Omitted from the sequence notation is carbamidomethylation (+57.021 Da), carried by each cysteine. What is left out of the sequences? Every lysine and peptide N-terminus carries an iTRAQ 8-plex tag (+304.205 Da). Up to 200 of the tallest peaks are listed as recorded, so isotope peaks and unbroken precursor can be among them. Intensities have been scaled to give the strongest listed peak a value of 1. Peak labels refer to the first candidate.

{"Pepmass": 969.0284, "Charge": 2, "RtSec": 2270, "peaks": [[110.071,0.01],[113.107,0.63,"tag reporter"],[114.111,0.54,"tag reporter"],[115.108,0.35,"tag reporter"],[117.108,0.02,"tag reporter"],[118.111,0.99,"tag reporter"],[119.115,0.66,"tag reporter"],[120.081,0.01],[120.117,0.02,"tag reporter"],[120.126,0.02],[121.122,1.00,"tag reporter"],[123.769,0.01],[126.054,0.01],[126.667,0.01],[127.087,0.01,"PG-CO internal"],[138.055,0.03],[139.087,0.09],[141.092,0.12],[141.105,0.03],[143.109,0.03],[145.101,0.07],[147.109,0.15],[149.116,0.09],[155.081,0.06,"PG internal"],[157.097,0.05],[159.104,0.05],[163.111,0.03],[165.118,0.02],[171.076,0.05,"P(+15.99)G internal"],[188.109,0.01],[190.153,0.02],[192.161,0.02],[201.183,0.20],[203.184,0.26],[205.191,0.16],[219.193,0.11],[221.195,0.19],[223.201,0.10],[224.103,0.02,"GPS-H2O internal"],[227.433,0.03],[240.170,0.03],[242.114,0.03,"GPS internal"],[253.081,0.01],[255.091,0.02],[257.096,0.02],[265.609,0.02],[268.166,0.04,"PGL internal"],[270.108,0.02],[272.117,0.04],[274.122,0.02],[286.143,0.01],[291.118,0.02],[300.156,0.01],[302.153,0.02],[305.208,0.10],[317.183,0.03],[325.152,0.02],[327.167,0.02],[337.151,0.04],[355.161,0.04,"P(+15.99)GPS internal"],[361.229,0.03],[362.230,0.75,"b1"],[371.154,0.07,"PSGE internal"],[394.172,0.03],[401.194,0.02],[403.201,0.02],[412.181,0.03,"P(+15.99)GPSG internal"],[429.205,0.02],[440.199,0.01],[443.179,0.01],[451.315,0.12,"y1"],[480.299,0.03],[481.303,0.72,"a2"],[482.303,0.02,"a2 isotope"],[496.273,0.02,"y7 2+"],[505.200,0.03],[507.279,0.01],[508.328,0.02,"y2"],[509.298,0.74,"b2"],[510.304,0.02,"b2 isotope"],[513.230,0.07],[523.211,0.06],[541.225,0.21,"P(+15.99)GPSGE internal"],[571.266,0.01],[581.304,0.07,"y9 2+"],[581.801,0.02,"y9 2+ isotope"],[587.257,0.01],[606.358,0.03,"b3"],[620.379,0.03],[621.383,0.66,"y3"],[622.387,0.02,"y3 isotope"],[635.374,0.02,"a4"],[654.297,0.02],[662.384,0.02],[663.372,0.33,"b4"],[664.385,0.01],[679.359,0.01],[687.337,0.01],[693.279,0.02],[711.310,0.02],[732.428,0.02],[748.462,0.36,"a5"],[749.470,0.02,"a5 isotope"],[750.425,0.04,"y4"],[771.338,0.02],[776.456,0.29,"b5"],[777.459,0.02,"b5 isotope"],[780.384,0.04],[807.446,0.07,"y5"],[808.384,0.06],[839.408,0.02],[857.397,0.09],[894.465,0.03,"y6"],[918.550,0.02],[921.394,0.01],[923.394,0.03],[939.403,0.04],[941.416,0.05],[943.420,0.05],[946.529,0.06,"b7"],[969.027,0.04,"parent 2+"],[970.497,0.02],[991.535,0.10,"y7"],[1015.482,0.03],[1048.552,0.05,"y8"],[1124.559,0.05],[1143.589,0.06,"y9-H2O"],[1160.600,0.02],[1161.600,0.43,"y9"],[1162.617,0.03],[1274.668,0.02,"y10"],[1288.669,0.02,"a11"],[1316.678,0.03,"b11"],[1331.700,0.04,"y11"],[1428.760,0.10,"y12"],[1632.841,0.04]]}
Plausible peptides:
  GFPGLP(+15.99)GPSGEP(+15.99)GK: 75%
  anything else: 25%

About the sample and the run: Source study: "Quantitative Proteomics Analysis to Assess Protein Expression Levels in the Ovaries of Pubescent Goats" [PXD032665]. organism=Capra hircus. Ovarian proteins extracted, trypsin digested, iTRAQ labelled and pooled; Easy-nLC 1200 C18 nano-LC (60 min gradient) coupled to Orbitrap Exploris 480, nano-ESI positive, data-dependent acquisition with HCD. Proteins were cut into peptides with trypsin.